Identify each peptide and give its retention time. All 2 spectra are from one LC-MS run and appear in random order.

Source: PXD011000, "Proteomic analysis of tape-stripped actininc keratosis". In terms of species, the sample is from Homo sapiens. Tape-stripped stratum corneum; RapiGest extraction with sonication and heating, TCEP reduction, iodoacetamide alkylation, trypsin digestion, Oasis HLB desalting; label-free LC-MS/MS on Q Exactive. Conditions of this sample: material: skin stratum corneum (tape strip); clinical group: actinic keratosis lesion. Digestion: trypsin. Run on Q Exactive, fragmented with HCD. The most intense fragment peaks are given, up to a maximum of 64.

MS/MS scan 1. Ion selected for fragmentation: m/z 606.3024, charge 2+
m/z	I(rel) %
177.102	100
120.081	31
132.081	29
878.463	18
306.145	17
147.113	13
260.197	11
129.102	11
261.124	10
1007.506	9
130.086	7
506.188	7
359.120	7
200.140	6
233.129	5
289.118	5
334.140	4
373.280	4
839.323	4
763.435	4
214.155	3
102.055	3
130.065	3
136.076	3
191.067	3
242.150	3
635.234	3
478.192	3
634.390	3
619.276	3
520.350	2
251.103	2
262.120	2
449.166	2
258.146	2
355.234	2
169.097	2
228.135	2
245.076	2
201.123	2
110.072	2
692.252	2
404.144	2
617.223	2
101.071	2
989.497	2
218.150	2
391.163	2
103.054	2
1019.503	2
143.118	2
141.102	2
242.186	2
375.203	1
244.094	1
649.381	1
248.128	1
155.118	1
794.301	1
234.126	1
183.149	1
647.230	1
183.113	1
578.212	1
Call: [Carbamidomethyl]-FEDENFILK
Confidence in the match: very likely
Not ruled out: none
Marked peaks: imm. E at 102.055, imm. F at 120.081, y1-H2O at 129.102, y1-NH3 at 130.086, y1 at 147.113, a1 at 177.102, internal NF-CO at 234.126, y2-H2O at 242.186, internal EN at 244.094, internal ED at 245.076, y2 at 260.197, internal NF at 262.120, a2 at 306.145, b2 at 334.140, internal DEN at 359.120, y3 at 373.280, internal NFI at 375.203, internal ENF at 391.163, b3 at 449.166, internal DENF at 506.188, y4 at 520.350, b4 at 578.212, y5 at 634.390, b5 at 692.252, y6 at 763.435, b6 at 839.323, y7 at 878.463, y8-H2O at 989.497, y8 at 1007.506
RT (min): 102.7

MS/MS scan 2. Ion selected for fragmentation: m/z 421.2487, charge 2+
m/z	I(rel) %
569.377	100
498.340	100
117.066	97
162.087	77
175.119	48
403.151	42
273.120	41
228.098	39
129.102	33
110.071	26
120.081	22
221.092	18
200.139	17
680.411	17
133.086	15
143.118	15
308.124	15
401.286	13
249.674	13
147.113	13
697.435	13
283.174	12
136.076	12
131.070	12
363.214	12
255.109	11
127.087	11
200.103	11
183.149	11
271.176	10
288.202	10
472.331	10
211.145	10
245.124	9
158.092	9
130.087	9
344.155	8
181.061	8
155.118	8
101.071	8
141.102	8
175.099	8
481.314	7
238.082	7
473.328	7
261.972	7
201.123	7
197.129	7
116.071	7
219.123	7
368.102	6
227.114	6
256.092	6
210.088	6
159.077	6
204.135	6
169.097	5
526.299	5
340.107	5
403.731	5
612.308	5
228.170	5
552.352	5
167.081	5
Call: [Carbamidomethyl]-SQAPLLR
Confidence in the match: very likely
Not ruled out: none
Marked peaks: imm. Q at 101.071, a1 at 117.066, internal AP-CO at 141.102, y1-NH3 at 158.092, internal AP at 169.097, y1 at 175.119, internal PL-CO at 183.149, internal QA at 200.103, internal PL at 211.145, a2 at 245.124, y4²⁺ at 249.674, b2-H2O at 255.109, b2-NH3 at 256.092, y2-NH3 at 271.176, b2 at 273.120, y2 at 288.202, b3 at 344.155, y3 at 401.286, y4-NH3 at 481.314, y4 at 498.340, y5-NH3 at 552.352, y5 at 569.377, y6-NH3 at 680.411, y6 at 697.435
RT (min): 60.1